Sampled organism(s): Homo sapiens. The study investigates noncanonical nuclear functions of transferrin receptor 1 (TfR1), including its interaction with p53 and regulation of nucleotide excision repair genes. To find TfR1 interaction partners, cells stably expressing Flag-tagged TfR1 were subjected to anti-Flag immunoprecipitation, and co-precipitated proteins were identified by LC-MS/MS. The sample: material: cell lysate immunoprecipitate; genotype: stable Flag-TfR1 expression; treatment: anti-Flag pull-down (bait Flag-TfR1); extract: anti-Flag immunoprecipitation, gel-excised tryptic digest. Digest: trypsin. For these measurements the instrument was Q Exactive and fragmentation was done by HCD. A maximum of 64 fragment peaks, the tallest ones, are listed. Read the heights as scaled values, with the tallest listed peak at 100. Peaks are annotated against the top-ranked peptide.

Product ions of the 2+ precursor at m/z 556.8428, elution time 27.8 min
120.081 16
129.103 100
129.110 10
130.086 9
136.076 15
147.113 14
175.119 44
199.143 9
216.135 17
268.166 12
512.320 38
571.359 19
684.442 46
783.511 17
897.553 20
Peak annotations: 175.119 -> y1 +R, 571.359 -> y5, 684.442 -> y6 +L, 783.511 -> y7 +V, 897.553 -> y8 +N, 216.135 -> b2 +SK
Best hit: SKNVLVPLSR [99%]
Elemental formula: C49H89N15O14 | Precursor mass error: -0.3 ppm | Intensity explained: 42% | Cleavages seen: 5 of 9 | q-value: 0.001 | Protein match: Zinc finger protein 800 (ZNF800, Q2TB10) | Precursor neutral mass: 1111.671 Da | Order not fixed by the main ion series: S1-K2, V6-S9